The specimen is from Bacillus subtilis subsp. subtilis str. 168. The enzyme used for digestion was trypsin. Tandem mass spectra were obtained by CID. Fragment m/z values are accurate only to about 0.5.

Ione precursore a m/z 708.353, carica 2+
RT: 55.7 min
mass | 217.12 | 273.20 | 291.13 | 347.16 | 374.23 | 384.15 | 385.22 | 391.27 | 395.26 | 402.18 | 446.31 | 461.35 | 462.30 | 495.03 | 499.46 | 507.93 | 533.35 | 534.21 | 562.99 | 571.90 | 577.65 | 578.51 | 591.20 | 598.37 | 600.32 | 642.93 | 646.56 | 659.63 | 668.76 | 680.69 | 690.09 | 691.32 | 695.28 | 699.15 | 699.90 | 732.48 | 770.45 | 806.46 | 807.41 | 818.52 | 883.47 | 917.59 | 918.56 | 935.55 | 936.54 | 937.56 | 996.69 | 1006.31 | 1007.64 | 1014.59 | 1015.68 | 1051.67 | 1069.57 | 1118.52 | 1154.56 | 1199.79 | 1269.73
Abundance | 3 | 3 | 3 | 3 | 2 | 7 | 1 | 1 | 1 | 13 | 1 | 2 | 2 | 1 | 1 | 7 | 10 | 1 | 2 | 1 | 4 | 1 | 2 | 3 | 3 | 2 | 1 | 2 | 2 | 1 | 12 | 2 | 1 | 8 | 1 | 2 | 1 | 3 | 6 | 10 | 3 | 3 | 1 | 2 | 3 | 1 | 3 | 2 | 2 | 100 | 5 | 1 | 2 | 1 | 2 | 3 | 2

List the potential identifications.
TDGQPVDGISVAEK
ID confidence: 0.99
Alternative assignments: nothing close

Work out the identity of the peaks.
y10 1014.59
b4 402.18
y5 533.35
y8 818.52
parent-H2O++ 699.15
y10++ 507.93
b4-H2O 384.15
y10 iso1 1015.68
b2 217.12
b6 598.37
b9 883.47
y12++ 600.32
y3 347.16
y10-H2O 996.69
y9 917.59
y12 1199.79
y11-H2O++ 562.99
b11 1069.57
y5 iso1 534.21
y4 446.31
y9 iso1 918.56